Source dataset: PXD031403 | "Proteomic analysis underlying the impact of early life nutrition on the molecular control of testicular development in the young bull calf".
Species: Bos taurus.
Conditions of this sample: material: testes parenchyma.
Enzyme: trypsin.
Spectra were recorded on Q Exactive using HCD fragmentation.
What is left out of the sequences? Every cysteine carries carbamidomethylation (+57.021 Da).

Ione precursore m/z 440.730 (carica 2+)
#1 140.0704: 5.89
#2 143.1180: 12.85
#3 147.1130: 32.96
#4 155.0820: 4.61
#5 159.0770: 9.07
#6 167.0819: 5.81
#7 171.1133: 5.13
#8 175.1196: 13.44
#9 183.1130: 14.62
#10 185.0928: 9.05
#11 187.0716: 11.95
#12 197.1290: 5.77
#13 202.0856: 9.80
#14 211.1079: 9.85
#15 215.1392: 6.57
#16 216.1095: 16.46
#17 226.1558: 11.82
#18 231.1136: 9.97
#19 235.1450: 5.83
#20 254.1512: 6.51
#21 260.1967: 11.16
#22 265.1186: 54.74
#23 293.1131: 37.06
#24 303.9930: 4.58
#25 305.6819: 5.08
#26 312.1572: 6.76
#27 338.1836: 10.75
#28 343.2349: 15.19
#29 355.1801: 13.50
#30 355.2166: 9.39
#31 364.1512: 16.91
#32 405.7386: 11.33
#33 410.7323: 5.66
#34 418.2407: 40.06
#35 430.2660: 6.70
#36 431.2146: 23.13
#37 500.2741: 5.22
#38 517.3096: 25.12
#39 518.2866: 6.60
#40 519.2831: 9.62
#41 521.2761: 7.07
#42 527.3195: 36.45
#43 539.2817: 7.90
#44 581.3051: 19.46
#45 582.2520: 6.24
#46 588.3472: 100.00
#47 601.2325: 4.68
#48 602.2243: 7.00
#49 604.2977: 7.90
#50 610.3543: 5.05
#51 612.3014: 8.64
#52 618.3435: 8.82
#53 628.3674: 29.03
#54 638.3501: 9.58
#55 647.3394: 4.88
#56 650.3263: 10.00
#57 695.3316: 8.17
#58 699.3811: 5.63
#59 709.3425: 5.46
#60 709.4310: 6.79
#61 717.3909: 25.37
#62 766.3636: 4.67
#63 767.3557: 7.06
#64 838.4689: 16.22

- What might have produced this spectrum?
  YEAVGSVR (very high)

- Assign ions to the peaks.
  175.12,y1 +R
418.24,y4 +GSV
517.31,y5 +V
588.35,y6 +A
717.39,y7 +E
293.11,b2 +YE
364.15,b3 +A
699.38,y7-H2O
265.12,a2

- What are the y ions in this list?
  y1, y4, y5, y6 and y7.

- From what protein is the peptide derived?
  Methylthioribose-1-phosphate isomerase (MRI1, Q2NL31), residues 27 to 34.